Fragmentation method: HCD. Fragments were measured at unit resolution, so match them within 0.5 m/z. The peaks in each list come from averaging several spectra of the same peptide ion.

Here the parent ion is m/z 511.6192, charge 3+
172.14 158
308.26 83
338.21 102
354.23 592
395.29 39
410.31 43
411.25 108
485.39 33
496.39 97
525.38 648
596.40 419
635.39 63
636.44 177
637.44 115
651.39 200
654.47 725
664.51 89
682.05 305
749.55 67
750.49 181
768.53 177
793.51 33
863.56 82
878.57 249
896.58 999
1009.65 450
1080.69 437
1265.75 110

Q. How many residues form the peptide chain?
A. Length: 15 residues.

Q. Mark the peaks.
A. 308.26 = b4-NH3; 525.38 = y5; 635.39 = b13-H2O++; 636.44 = y6-H2O; 654.47 = y6; 682.05 = y13++; 750.49 = y7-NH3; 878.57 = y8-H2O; 896.58 = y8; 1009.65 = y9; 1080.69 = y10; 1265.75 = y12

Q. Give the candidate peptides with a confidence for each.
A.
  LGPGQAIELEAHAVK, 99%

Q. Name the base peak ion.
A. mz=896.58; ion=y8; description=the last 8 residues (ELEAHAVK), charge 1+

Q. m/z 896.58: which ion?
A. mz=896.58; ion=y8; description=the last 8 residues (ELEAHAVK), charge 1+